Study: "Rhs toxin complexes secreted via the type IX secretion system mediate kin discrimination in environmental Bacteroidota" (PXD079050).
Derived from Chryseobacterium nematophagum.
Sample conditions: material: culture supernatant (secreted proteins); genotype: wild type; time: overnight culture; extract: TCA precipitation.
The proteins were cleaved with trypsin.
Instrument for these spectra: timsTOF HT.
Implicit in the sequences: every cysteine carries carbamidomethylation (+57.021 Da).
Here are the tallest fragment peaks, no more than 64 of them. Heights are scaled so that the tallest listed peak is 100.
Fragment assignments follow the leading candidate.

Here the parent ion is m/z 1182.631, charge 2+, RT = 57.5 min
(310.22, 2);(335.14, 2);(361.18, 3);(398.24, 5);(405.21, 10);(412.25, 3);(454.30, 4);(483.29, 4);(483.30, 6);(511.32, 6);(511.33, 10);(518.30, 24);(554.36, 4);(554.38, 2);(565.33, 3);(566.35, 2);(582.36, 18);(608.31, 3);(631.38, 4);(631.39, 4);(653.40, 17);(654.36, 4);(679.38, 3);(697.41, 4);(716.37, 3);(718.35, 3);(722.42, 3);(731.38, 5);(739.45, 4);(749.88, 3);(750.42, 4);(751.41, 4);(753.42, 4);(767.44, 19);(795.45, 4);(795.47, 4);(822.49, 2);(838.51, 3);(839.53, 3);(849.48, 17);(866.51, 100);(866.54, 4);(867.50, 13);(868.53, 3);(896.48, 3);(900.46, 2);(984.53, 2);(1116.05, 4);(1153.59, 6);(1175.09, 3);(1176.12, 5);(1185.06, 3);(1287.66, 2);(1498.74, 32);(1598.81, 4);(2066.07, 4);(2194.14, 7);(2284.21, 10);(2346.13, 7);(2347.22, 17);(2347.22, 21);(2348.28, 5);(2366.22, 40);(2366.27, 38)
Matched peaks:
y4: 405.21
y5: 518.30
y6: 631.38
y13: 1498.74
y13++: 749.88
y19: 2066.07
y20: 2194.14
b4: 398.24
b5: 511.32
b6: 582.36
b7: 653.40
b8: 767.44
b9: 866.51
b6-NH3: 565.33
b8-NH3: 750.42
b9-NH3: 849.48
a6: 554.36
a8: 739.45
a9: 838.51
internal-AQVL: 412.25
Peptide: VAQVLAANVPDYDITYILGNSK 99%
Modified residues: none | Bond coverage: 11 of 21 | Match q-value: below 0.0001 | Neutral mass: 2363.247 Da | Residues the ladder does not order: V1-A2, P10-Y16, G19-K22